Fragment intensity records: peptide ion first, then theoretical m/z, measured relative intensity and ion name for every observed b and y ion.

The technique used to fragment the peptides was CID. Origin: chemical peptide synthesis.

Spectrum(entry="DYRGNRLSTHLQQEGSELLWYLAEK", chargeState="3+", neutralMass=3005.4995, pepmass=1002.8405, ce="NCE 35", mass_to_charge=np.array([347.193, 460.277, 600.797, 623.340, 657.339, 721.368, 785.398, 809.419, 849.919, 878.430, 921.946, 922.503, 972.497, 986.467, 1035.587, 1043.009, 1099.551, 1192.591, 1200.587, 1251.662, 1274.122, 1286.661, 1308.683, 1330.664, 1366.183, 1430.704]), I=np.array([10, 10, 5, 14, 14, 10, 10, 14, 38, 5, 5, 10, 14, 24, 10, 43, 100, 81, 5, 5, 81, 10, 33, 48, 57, 67]), label=["y3", "y4", "b10++", "y5", "b11++", "b12++", "b13++", "y6", "b14++", "b15++", "b16++", "y7", "y16++", "b17++", "y8", "b18++", "b19++", "b20++", "b10", "y10", "b21++", "y22++", "y11", "b22++", "b23++", "b24++"])

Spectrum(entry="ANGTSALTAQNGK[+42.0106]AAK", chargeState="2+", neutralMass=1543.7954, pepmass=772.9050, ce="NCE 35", mass_to_charge=np.array([218.150, 289.187, 344.156, 415.230, 431.188, 459.293, 465.754, 502.226, 516.314, 522.296, 557.814, 601.330, 615.310, 630.357, 651.854, 664.334, 680.365, 699.852, 716.357, 737.386, 758.416, 787.394, 829.453, 915.453, 930.500, 1029.496, 1043.584, 1086.517, 1114.621, 1201.654, 1256.623, 1302.701, 1327.660, 1398.697]), I=np.array([3, 7, 8, 3, 6, 10, 3, 5, 17, 1, 7, 24, 17, 29, 8, 6, 53, 13, 15, 39, 38, 5, 67, 11, 100, 3, 42, 3, 24, 19, 10, 4, 12, 18]), label=["y2", "y3", "b4", "y8++", "b5", "y4", "y9++", "b6", "y5", "y10++", "y11++", "y12++", "b7", "y6", "y13++", "b14++", "y14++", "b15++", "b8", "y15++", "y7", "b9", "y8", "b10", "y9", "b11", "y10", "b12", "y11", "y12", "b13", "y13", "b14", "b15"])

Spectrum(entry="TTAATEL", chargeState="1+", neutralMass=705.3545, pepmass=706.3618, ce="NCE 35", mass_to_charge=np.array([261.145, 274.140, 345.177, 362.192, 433.229, 446.225, 504.266, 575.267, 605.314]), I=np.array([3, 3, 13, 17, 8, 23, 28, 100, 3]), label=["y2", "b3", "b4", "y3", "y4", "b5", "y5", "b6", "y6"])

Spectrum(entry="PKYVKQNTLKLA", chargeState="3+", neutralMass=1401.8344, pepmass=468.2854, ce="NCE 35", mass_to_charge=np.array([203.139, 226.155, 308.694, 331.234, 372.724, 389.218, 394.237, 429.745, 444.318, 458.285, 480.269, 488.287, 507.819, 536.811, 545.366, 589.351, 600.859, 616.382, 653.398, 657.401, 659.409, 787.467, 915.562, 1072.615]), I=np.array([8, 19, 2, 5, 7, 7, 3, 12, 17, 11, 2, 8, 16, 8, 23, 100, 25, 6, 15, 6, 5, 2, 2, 2]), label=["y2", "b2", "b5++", "y3", "b6++", "b3", "y7++", "b7++", "y4", "y8++", "b8++", "b4", "y9++", "b9++", "y5", "y10++", "b10++", "b5", "y11++", "b11++", "y6", "y7", "y8", "b9"])

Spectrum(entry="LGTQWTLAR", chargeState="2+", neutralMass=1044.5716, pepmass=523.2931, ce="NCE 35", mass_to_charge=np.array([175.119, 230.648, 246.156, 272.160, 359.240, 387.716, 400.219, 438.240, 460.288, 586.298, 646.367, 687.346, 774.426, 800.430, 871.467, 875.473, 932.495]), I=np.array([6, 12, 25, 6, 25, 6, 12, 44, 62, 19, 100, 12, 25, 6, 6, 12, 12]), label=["y1", "y4++", "y2", "b3", "y3", "y6++", "b4", "y7++", "y4", "b5", "y5", "b6", "y6", "b7", "b8", "y7", "y8"])

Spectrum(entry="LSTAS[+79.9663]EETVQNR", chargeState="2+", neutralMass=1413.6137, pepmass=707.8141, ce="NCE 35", mass_to_charge=np.array([289.162, 302.171, 373.208, 417.220, 516.289, 521.714, 540.207, 557.232, 607.756, 617.337, 669.249, 746.379, 798.292, 875.422, 899.339, 998.408, 1042.420, 1113.457, 1126.466, 1214.505, 1240.509]), I=np.array([18, 1, 5, 100, 36, 10, 2, 3, 21, 51, 8, 32, 8, 13, 3, 9, 18, 7, 9, 3, 3]), label=["y2", "b3", "b4", "y3", "y4", "y8++", "b5", "y9++", "y10++", "y5", "b6", "y6", "b7", "y7", "b8", "b9", "y8", "y9", "b10", "y10", "b11"])

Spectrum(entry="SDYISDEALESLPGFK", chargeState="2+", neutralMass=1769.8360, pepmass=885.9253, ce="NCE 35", mass_to_charge=np.array([294.181, 351.203, 366.130, 448.255, 479.214, 561.340, 566.246, 646.822, 648.372, 681.273, 703.364, 777.414, 784.896, 810.315, 842.409, 890.498, 961.535, 994.436, 1090.578, 1123.479, 1205.605, 1210.511, 1292.637, 1323.595, 1405.721, 1420.648, 1477.669, 1624.738]), I=np.array([3, 4, 9, 100, 6, 27, 4, 1, 45, 6, 5, 38, 8, 10, 7, 1, 18, 25, 8, 29, 10, 20, 25, 22, 4, 2, 1, 5]), label=["y2", "y3", "b3", "y4", "b4", "y5", "b5", "y12++", "y6", "b6", "y13++", "y7", "y14++", "b7", "y15++", "y8", "y9", "b9", "y10", "b10", "y11", "b11", "y12", "b12", "y13", "b13", "b14", "b15"])

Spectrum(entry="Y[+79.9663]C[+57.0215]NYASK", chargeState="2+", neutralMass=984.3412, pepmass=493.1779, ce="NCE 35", mass_to_charge=np.array([147.113, 234.145, 305.182, 371.663, 404.068, 468.245, 518.111, 582.288, 681.174, 742.319, 752.211, 839.243]), I=np.array([6, 32, 34, 11, 51, 31, 10, 100, 33, 8, 30, 25]), label=["y1", "y2", "y3", "y6++", "b2", "y4", "b3", "y5", "b4", "y6", "b5", "b6"])

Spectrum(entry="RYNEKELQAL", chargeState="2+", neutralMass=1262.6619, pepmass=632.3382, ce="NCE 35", mass_to_charge=np.array([320.172, 331.198, 351.213, 410.701, 415.735, 434.215, 444.282, 467.243, 472.756, 531.272, 554.288, 563.257, 566.791, 573.324, 691.352, 701.419, 820.395, 830.462, 933.479, 944.505, 1061.537, 1107.568]), I=np.array([9, 10, 5, 9, 2, 22, 12, 18, 1, 31, 7, 72, 100, 5, 37, 14, 44, 3, 52, 1, 9, 2]), label=["b2", "y3", "y6++", "b6++", "y7++", "b3", "y4", "b7++", "y8++", "b8++", "y9++", "b4", "b9++", "y5", "b5", "y6", "b6", "y7", "b7", "y8", "b8", "y9"])

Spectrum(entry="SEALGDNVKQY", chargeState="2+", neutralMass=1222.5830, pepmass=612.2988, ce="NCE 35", mass_to_charge=np.array([182.081, 217.082, 288.119, 310.140, 326.177, 383.690, 401.203, 412.201, 438.235, 457.733, 458.225, 468.743, 504.261, 521.762, 537.303, 568.783, 573.251, 651.346, 687.294, 766.373, 786.363, 823.394, 914.458, 936.479, 1007.516, 1042.516]), I=np.array([12, 34, 61, 40, 2, 5, 28, 2, 84, 4, 5, 4, 33, 72, 16, 4, 15, 16, 5, 14, 84, 100, 83, 29, 31, 58]), label=["y1", "b2", "b3", "y2", "y5++", "y6++", "b4", "y7++", "y3", "b9++", "b5", "y8++", "y9++", "b10++", "y4", "y10++", "b6", "y5", "b7", "y6", "b8", "y7", "b9", "y8", "y9", "b10"])

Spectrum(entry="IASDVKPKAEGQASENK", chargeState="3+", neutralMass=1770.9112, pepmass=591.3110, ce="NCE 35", mass_to_charge=np.array([185.128, 261.156, 387.187, 477.230, 486.256, 520.293, 531.265, 548.267, 579.791, 643.839, 676.326, 693.373, 733.348, 750.886, 756.389, 794.402, 813.410, 829.921, 839.499, 862.390, 933.427, 1158.575]), I=np.array([3, 7, 2, 3, 3, 2, 1, 8, 16, 12, 1, 20, 8, 10, 15, 100, 7, 35, 2, 2, 2, 4]), label=["b2", "y2", "b4", "y4", "b5", "b10++", "y10++", "y5", "y11++", "y12++", "y6", "y13++", "y7", "y14++", "b15++", "y15++", "b16++", "y16++", "b8", "y8", "y9", "y11"])

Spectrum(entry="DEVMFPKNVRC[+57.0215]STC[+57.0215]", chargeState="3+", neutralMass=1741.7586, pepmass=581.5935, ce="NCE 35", mass_to_charge=np.array([179.048, 245.077, 280.096, 344.145, 475.186, 527.159, 530.760, 561.263, 608.811, 622.254, 634.797, 683.260, 700.318, 732.342, 749.852, 782.866]), I=np.array([4, 23, 1, 13, 4, 3, 1, 18, 2, 4, 21, 3, 100, 2, 63, 41]), label=["y1", "b2", "y2", "b3", "b4", "y4", "b9++", "y9++", "b10++", "b5", "y10++", "y5", "y11++", "b12++", "y12++", "b13++"])

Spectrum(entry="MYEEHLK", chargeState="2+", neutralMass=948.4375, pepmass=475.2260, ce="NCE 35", mass_to_charge=np.array([147.113, 260.197, 295.111, 397.256, 409.706, 424.154, 526.298, 553.196, 655.341, 690.255, 803.339, 818.404]), I=np.array([2, 4, 18, 5, 10, 5, 14, 2, 100, 6, 10, 50]), label=["y1", "y2", "b2", "y3", "y6++", "b3", "y4", "b4", "y5", "b5", "b6", "y6"])